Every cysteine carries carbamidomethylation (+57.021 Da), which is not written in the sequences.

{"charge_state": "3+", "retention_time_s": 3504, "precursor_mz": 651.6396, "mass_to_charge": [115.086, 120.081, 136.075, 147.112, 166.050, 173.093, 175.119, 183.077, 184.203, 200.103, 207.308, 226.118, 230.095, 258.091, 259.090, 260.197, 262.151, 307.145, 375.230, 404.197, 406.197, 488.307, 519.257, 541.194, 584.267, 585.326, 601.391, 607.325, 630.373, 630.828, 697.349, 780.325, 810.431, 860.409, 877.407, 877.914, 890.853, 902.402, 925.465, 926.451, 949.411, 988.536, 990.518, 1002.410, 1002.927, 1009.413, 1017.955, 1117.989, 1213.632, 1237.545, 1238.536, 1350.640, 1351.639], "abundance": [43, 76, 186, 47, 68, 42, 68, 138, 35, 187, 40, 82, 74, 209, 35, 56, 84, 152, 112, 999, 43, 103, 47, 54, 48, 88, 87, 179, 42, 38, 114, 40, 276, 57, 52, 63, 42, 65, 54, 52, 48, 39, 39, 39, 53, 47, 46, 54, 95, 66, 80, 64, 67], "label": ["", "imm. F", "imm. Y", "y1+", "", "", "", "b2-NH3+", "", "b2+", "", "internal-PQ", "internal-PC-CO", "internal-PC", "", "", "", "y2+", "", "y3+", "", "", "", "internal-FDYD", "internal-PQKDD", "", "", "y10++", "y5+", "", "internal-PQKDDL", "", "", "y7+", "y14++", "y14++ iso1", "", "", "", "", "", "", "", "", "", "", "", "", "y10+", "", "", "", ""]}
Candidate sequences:
#1 AQFDYDPQKDDLIPCK, probable, 90%
PTMs: only the fixed ones
Elemental formula: C86H129N21O29S
Explained intensity: 57%
Bond coverage: 7 of 15
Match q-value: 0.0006

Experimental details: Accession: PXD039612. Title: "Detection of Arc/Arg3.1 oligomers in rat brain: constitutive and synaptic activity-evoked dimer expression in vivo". The sample under study is from Rattus norvegicus. Protease: trypsin. Fragmentation was carried out by HCD, with Orbitrap Exploris 480 as the instrument.